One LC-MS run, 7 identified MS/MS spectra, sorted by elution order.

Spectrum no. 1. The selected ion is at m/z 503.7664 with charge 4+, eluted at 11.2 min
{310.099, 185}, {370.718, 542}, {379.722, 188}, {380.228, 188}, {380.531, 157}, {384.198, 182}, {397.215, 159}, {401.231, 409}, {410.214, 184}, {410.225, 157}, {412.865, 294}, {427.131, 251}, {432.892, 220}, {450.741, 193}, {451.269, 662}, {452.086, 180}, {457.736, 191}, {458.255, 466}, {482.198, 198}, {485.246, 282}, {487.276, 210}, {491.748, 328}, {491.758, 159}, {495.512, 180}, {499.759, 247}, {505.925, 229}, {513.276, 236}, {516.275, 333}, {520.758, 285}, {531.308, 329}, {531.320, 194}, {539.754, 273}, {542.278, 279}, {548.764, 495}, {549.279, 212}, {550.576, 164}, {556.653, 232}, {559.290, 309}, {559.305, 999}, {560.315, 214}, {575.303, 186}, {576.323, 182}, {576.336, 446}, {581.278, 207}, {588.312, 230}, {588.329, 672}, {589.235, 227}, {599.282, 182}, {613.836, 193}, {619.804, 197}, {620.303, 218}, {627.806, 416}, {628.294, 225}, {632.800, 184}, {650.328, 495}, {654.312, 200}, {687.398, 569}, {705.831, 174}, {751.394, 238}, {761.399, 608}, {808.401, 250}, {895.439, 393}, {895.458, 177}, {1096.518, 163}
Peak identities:
- 451.27: y3
- 588.33: y4
- 751.39: y5
- 808.40: y6
- 895.44: y7
- 491.75: y8(2+)
- 1096.52: y10
- 548.76: y10(2+)
- 599.28: y11(2+)
- 627.81: y12(2+)
- 485.25: y14(3+)
- 401.23: b3
- 458.26: b4
- 559.31: b5
- 687.40: b6
- 379.72: b7(2+)
- 559.29: b12(2+)
- 539.75: y10-H2O(2+)
- 654.31: y13-H2O(2+)
- 542.28: b5-NH3
- 370.72: b7-H2O(2+)
- 531.31: a5
Peptide call: RMLGTKAGTGGSSGYHYLR - fairly high

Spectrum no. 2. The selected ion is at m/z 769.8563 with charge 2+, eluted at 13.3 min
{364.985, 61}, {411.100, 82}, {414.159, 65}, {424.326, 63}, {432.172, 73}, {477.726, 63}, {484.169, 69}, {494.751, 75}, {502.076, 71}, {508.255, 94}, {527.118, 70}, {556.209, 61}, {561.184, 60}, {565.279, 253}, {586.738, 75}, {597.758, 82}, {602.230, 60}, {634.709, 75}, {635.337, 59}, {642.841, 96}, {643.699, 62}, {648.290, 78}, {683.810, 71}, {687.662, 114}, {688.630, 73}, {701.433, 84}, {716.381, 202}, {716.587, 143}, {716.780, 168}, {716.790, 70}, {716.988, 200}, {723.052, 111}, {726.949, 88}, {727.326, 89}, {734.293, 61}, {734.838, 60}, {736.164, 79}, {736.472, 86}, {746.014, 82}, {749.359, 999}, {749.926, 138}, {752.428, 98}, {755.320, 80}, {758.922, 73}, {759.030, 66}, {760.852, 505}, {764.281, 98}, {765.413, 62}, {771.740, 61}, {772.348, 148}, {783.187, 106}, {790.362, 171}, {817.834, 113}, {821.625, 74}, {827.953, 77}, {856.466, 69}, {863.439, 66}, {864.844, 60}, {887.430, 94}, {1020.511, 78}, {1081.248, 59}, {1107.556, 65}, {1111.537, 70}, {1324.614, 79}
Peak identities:
- 508.26: y5
- 565.28: y6
- 749.36: y8
- 1020.51: y11
- 1107.56: y12
- 432.17: b4
- 790.36: b8
- 887.43: b9
- 414.16: b4-H2O
- 772.35: b8-H2O
- 760.85: prec-H2O(2+)
Peptide call: QSSESGTLPSGPPGHT - fairly high

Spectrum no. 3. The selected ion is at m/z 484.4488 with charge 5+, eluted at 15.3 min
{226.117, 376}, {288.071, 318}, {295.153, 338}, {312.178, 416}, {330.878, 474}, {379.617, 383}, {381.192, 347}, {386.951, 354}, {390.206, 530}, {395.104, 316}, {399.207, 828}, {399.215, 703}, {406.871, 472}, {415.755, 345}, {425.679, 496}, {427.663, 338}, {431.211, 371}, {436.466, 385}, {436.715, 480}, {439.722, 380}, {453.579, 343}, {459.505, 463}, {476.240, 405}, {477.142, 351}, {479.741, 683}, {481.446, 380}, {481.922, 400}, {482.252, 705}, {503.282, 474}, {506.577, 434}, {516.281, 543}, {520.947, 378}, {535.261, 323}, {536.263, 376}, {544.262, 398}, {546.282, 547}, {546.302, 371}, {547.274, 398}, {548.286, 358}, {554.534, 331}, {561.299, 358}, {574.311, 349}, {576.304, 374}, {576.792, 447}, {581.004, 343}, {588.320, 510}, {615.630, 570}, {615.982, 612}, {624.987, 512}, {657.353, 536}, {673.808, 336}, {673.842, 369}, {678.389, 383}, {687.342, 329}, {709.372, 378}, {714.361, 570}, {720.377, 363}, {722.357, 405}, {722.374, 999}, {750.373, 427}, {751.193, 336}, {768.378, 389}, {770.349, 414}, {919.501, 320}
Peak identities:
- 312.18: y2
- 399.21: y3
- 546.28: y4
- 750.37: y6
- 439.72: y7(2+)
- 506.58: y12(3+)
- 657.35: b6
- 722.37: b12(2+)
- 481.92: b12(3+)
- 624.99: b16(3+)
- 295.15: y2-NH3
- 431.21: y7-NH3(2+)
- 479.74: y8-NH3(2+)
- 381.19: b4-NH3
- 588.32: b10-NH3(2+)
- 503.28: SRMK internal
Peptide call: GPSRMKPFKYNHPQGFFSHR - fairly high

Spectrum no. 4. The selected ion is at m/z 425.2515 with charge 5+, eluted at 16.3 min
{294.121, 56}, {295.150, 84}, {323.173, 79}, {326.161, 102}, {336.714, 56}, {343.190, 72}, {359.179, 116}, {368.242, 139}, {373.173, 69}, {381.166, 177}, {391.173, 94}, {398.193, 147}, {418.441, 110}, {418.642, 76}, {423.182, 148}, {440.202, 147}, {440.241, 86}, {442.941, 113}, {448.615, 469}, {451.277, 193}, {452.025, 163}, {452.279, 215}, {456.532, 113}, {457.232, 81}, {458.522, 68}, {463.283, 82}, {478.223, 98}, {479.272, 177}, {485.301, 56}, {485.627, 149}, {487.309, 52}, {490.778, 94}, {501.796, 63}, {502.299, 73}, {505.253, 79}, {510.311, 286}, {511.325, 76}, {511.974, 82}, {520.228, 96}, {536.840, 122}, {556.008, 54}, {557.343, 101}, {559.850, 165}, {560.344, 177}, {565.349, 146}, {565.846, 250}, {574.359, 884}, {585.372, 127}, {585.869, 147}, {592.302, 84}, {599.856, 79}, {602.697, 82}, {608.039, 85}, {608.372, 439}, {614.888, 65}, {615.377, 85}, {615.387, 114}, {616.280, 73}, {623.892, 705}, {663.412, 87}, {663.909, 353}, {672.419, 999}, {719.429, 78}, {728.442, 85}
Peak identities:
- 510.31: y9(2+)
- 574.36: y10(2+)
- 623.89: y11(2+)
- 672.42: y12(2+)
- 448.62: y12(3+)
- 556.01: y15(3+)
- 608.04: y16(3+)
- 457.23: b3
- 501.80: y9-NH3(2+)
- 565.35: y10-H2O(2+)
- 565.85: y10-NH3(2+)
- 614.89: y11-H2O(2+)
- 615.38: y11-NH3(2+)
- 663.41: y12-H2O(2+)
- 663.91: y12-NH3(2+)
- 440.20: b3-NH3
- 323.17: PPQ internal
- 343.19: WR internal
- 440.24: WRP internal
- 479.27: RPPQ internal
- 502.30: y9-NH3(2+) M+1
Peptide call: NWRPPQPVKGRVVRASFK - fairly high

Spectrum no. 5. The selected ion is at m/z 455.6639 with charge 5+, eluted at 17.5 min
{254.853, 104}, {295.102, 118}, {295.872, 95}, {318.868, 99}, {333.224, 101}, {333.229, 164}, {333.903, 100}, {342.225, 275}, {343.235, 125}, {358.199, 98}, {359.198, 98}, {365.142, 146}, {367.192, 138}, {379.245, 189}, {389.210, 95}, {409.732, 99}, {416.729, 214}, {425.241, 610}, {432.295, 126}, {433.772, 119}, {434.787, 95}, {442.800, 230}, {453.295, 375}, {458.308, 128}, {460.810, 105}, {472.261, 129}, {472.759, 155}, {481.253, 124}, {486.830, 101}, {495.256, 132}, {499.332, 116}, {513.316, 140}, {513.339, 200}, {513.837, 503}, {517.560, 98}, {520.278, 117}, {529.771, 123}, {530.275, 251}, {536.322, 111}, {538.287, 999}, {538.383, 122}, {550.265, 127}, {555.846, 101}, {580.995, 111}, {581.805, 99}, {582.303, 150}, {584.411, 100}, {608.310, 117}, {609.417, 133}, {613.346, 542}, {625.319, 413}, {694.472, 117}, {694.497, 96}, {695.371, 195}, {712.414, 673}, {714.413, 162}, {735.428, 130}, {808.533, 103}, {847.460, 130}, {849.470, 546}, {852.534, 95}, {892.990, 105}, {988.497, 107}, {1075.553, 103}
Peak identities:
- 613.35: y5
- 712.41: y6
- 849.47: y7
- 425.24: y7(2+)
- 1075.55: y9
- 538.29: y9(2+)
- 359.20: y9(3+)
- 581.81: y10(2+)
- 625.32: y11(2+)
- 453.30: b4
- 694.47: b6
- 513.34: b9(2+)
- 416.73: y7-NH3(2+)
- 481.25: y8-NH3(2+)
- 529.77: y9-NH3(2+)
Peptide call: ARPKIKAFLSSPEHVNRPIN - fairly high

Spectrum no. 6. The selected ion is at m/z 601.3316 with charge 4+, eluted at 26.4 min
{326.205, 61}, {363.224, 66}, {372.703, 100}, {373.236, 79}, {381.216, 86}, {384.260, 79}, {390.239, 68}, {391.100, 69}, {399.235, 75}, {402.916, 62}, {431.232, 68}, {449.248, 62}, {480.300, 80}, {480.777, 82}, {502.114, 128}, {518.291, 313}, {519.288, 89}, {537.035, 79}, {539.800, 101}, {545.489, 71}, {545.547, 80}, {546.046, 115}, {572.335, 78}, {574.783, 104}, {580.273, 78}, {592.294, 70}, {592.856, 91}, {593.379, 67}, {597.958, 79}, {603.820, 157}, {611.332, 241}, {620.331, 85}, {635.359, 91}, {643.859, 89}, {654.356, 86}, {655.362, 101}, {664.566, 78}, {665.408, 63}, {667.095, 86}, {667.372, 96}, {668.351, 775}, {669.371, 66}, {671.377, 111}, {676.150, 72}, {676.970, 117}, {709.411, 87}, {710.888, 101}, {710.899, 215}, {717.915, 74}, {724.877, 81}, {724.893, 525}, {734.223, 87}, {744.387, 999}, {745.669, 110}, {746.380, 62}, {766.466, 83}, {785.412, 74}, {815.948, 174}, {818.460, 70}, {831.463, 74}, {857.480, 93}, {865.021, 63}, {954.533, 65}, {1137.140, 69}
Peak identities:
- 390.24: y3
- 519.29: y4
- 744.39: y6
- 372.70: y6(2+)
- 857.48: y7
- 954.53: y8
- 518.29: b9(2+)
- 611.33: b10(2+)
- 668.35: b11(2+)
- 724.89: b12(2+)
Peptide call: ALRQRPPTDWNLPLPQEKDK - fairly high

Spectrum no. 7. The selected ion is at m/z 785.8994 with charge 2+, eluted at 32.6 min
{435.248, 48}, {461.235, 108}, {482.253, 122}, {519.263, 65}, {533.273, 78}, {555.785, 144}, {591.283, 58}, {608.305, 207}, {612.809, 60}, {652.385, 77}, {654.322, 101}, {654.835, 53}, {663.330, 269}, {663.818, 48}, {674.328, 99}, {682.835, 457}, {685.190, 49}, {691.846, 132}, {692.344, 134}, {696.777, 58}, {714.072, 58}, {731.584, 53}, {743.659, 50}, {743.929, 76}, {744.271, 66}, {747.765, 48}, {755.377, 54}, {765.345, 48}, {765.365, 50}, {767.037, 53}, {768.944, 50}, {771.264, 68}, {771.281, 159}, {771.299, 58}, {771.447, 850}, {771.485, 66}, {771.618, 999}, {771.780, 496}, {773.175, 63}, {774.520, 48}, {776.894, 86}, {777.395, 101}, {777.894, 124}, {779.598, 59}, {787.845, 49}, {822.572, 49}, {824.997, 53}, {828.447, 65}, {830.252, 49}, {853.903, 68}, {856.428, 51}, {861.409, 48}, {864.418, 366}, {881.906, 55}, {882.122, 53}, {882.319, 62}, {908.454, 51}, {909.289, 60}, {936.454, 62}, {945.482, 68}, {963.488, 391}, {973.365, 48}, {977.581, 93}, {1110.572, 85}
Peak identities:
- 461.24: y5
- 608.31: y6
- 765.35: b8
- 864.42: b9
- 963.49: b10
- 482.25: b10(2+)
- 1110.57: b11
- 555.79: b11(2+)
- 612.81: b12(2+)
- 663.33: b13(2+)
- 691.85: b14(2+)
- 591.28: y6-NH3
- 945.48: b10-H2O
- 654.32: b13-H2O(2+)
- 682.84: b14-H2O(2+)
- 776.89: prec-H2O(2+)
- 777.40: prec-NH3(2+)
- 692.34: b14(2+) M+1
- 777.89: prec-NH3(2+) M+1
Peptide call: HPSSVAGEVVFNTGLG - fairly high

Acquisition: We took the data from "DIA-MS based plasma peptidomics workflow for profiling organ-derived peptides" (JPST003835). The biological material was derived from Mus musculus. The sample: material: liver; extract: endogenous peptide extract. Digestion enzyme: none used. Instrument used: timsTOF HT.